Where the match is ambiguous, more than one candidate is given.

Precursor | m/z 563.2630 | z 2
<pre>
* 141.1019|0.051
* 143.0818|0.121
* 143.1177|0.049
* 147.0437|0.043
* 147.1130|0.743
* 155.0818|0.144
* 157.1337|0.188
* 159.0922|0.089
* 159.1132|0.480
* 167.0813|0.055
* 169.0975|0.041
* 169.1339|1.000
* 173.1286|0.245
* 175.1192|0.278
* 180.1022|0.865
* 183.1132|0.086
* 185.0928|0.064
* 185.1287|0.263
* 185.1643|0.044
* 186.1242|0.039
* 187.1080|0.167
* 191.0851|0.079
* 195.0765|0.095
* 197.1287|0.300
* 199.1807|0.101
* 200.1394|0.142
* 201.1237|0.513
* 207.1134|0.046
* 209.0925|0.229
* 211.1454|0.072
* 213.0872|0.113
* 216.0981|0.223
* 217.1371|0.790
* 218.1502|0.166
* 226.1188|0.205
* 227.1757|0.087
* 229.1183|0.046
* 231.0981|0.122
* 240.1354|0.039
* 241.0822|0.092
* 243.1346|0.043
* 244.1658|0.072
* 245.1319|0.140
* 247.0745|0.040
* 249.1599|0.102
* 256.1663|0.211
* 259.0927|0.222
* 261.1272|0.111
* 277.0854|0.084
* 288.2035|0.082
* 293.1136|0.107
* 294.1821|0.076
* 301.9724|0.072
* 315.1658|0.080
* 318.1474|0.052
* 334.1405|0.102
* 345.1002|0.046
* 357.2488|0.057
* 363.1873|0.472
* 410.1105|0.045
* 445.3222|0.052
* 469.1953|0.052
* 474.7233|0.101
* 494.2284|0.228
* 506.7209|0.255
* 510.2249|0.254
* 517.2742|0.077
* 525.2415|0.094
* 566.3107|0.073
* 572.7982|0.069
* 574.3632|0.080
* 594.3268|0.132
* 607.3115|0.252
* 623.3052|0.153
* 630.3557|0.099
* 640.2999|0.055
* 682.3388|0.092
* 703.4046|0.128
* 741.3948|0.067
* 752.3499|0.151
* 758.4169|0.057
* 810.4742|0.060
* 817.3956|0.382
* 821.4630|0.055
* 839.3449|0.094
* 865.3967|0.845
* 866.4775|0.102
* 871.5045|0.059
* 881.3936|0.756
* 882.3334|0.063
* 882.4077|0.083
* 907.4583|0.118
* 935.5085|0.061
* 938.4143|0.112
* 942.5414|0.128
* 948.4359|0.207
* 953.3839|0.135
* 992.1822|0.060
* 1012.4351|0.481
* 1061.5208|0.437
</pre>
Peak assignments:
147.1130  y1
363.1873  y3
510.2249  y4
623.3052  y5
752.3499  y6
881.3936  y7
1012.4351  y8
506.7209  y8^2+
245.1319  b2
817.3956  y7-CH4SO
948.4359  y8-CH4SO
474.7233  y8-CH4SO^2+
217.1371  a2
Hits:
#1 LMEEIM(ox)SEK, probability 0.99
Mods: oxidation on M6
Chemical formula: C46H80N10O18S2
Calculated mass: 1124.5093 Da
Matched intensity: 28%
Bond coverage: 7 of 8
From protein: Probable ATP-dependent RNA helicase DDX5 (Ddx5, Q61656)
Residues: 332-340
Species: Mus musculus
Observed mass: 1124.511 Da
Stretches of unproven order: S7-E8

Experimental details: The origin of the sample is Mus musculus. Experimental condition: material: RNA pull-down eluate from differentiated neuronal cell lysate; extract: desthiobiotinylated RNA affinity purification. Proteolytic enzyme: trypsin. Note that the instrument was Q Exactive HF. These are deconvoluted peaks, so an ion of higher charge, the precursor included, can appear at its 1+ m/z.